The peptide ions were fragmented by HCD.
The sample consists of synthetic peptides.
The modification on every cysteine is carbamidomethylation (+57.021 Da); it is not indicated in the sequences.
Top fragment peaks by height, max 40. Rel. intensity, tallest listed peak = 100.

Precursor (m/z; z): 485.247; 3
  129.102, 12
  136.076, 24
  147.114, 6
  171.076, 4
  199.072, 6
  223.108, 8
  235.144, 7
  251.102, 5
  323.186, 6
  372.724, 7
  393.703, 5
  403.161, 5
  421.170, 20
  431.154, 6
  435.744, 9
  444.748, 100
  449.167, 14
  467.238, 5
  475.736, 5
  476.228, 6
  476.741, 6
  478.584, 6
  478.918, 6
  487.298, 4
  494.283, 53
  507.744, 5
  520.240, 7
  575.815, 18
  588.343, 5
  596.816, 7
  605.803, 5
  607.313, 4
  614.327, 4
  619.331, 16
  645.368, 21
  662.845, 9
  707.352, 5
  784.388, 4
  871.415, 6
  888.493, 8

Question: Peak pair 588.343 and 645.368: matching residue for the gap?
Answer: A difference of 57.025 is observed; it matches glycine (G), residue mass 57.021.

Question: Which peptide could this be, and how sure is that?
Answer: ESSYVGSVGTSPRK (near certain)

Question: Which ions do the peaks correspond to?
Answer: y1 = 147.114; y4 = 487.298; y5 = 588.343; y6 = 645.368; y6^2 = 323.186; y7^2 = 372.724; y9 = 888.493; y9^2 = 444.748; y10^2 = 494.283; y11^2 = 575.815; y12^2 = 619.331; y13^2 = 662.845; y1-H2O = 129.102; y4-H2O^2 = 235.144; y9-H2O^2 = 435.744; b2-H2O = 199.072; b4-H2O = 449.167; int(SY-CO) = 223.108; int(SY) = 251.102; Y immonium = 136.076

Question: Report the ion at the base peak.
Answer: The m/z 444.748 peak is y9^2, meaning the last 9 residues (GSVGTSPRK), charge 2+.

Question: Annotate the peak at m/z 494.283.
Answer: The peak at m/z 494.283 belongs to y10^2, i.e. the last 10 residues (VGSVGTSPRK), charge 2+.

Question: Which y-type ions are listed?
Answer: y1, y4, y5, y6, y7, y9, y10, y11, y12 and y13.